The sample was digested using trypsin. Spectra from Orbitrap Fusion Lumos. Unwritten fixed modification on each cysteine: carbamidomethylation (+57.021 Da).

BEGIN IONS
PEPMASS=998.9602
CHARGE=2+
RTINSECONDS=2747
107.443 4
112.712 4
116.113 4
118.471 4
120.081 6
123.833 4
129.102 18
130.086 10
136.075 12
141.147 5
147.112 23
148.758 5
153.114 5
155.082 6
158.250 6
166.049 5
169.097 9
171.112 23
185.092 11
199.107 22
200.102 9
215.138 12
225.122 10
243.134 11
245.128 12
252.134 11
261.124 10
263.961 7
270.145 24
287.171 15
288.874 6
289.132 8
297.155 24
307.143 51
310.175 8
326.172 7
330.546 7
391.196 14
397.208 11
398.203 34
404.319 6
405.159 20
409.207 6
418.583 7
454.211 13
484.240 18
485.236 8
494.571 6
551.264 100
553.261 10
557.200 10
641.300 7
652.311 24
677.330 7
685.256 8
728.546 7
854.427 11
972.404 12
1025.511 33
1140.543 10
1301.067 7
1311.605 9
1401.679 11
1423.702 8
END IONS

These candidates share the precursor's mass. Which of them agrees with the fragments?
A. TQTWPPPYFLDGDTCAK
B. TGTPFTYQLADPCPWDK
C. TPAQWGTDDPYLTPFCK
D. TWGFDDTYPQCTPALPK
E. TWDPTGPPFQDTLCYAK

Candidate C: TPAQWGTDDPYLTPFCK. Matched fragment ions of the b and y series: 1 for A, 2 for B, 12 for C, 1 for D and 1 for E.

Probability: 99%
Marked peaks:
y1	147.112
y2	307.143
y3	454.211
y4	551.264
y5	652.311
y8	1025.511
y9	1140.543
b2	199.107
b3	270.145
b4	398.203
b6	641.300
b9	972.404
y1-H2O	129.102
y1-NH3	130.086
y2-H2O	289.132
b3-H2O	252.134
a2	171.112
internal PA	169.097
internal AQ	200.102
internal LT	215.138
internal PF	245.128
internal PY	261.124
internal PAQ	297.155
internal PFC	405.159
immonium F	120.081
immonium Y	136.075
Looks chimeric with: ELTTEIDNNIEQISSYK (2+), giving b2 243.134, y2 310.175, y3 397.208, y4 484.240, y7 854.427, y12 1423.702